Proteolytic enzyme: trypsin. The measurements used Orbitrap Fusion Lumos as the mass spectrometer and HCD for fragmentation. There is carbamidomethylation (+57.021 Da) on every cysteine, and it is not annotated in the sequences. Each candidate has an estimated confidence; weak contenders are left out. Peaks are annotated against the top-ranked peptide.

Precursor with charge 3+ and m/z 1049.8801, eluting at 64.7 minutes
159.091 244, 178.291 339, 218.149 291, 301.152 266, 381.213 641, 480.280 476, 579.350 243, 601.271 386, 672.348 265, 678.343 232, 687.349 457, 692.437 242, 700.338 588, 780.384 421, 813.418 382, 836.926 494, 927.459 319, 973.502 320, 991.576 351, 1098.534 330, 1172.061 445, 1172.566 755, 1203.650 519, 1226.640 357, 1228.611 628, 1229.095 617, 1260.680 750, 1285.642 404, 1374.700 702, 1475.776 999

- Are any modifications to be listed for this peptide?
  No reportable modification.

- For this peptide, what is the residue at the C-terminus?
  It is lysine (K).

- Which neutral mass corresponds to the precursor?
  From (m/z − 1.00728) × 3 we get 3146.618 Da.

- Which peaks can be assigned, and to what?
  y2 +AK at 218.149, y3 +Y at 381.213, y4 +V at 480.280, y5 +V at 579.350, y6 +L at 692.437, y9 +ADI at 991.576, y11 +PD at 1203.650, y12 +G at 1260.680, y13 +N at 1374.700, y14 +T at 1475.776, b3 +KGD at 301.152, b5 +HY at 601.271, b6 +V at 700.338, b7 +L at 813.418, b8 +N at 927.459, b10 +GN at 1098.534, b11 +K at 1226.640, b12++ +F at 687.349, b13++ +W at 780.384, b14++ +I at 836.926, b21++ at 1172.061, b22++ +I at 1228.611, b12-H2O++ at 678.343, a6 at 672.348, W immonium at 159.091, b21++ iso1 at 1172.566

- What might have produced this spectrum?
  KGDHYVLNGNKFWITNGPDADILVVYAK, very strong

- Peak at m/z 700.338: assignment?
  The identity of the m/z 700.338 peak is b6: the first 6 residues (KGDHYV), charge 1+.

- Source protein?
  Isovaleryl-CoA dehydrogenase, mitochondrial (Ivd, Q9JHI5), residues 184 to 211.